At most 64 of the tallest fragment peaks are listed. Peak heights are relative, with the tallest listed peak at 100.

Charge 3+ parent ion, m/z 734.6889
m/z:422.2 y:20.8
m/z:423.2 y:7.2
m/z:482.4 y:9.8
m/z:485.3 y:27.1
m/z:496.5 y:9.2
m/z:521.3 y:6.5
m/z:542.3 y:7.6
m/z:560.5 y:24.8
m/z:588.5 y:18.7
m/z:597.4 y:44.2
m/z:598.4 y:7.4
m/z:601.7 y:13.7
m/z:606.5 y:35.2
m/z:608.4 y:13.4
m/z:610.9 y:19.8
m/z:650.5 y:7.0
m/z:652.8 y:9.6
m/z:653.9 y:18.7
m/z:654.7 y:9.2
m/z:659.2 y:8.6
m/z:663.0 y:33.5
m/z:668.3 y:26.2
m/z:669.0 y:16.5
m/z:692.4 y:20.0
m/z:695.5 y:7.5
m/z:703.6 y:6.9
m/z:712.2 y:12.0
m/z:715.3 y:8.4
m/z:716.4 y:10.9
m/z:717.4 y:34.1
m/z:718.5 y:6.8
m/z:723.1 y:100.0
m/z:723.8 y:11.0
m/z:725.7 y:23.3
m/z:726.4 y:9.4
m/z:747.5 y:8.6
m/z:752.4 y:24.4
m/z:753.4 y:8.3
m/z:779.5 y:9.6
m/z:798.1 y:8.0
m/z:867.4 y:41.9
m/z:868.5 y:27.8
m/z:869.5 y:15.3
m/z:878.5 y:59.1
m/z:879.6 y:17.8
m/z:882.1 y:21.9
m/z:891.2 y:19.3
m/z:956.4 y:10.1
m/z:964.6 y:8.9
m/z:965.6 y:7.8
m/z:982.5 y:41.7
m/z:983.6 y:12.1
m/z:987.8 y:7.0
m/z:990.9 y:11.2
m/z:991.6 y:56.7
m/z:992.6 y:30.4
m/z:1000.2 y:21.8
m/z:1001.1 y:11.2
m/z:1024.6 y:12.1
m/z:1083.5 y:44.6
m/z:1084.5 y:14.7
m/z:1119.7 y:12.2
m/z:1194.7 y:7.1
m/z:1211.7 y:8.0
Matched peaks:
ion	m/z
y(4)	422.2
y(4) M+1	423.2
b(9)^2	496.5
y(5)	521.3
y(11)^2	542.3
b(10)^2	560.5
y(12)^2	606.5
y(6)	608.4
b(11)^2	610.9
y(13)^2	663.0
b(12)^2	668.3
b(6)	692.4
y(7)	695.5
y(14)-H2O^2	703.6
y(8)	752.4
y(8) M+1	753.4
b(7)	779.5
b(15)^2	798.1
y(9)	867.4
y(9) M+1	868.5
b(8)	878.5
b(8) M+1	879.6
b(17)-H2O^2	882.1
b(17)^2	891.2
b(18)^2	964.6
y(10)	982.5
y(10) M+1	983.6
y(19)^2	987.8
b(9)	991.6
b(9) M+1	992.6
b(19)^2	1000.2
y(11)	1083.5
y(11) M+1	1084.5
b(10)	1119.7
y(12)	1211.7
Peptide call: LDDKGYSVIQTDDGSSVFAGK (firm, 99%)
Elemental formula: C95H148N24O36
Theoretical neutral mass: 2201.0488 Da
Matched intensity: 60%
Cleavages seen: 15 of 20
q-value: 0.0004
Observed mass: 2201.045 Da
Order not fixed by the main ion series: L1-D2, D3-Y6, G20-K21

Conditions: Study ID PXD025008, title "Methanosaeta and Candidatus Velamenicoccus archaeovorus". Recorded for this sample: run type: fraction series; organism: Methanosaeta and Candidatus Velamenicoccus archaeovorus (enrichment culture); material: cells; medium: methanogenic medium with limonene as carbon source; fraction: gel slice 01. Proteolytic enzyme: trypsin. Mass spectrometer: LTQ Orbitrap Velos. Fragmentation method: CID. Fragment tolerance: 0.5 m/z.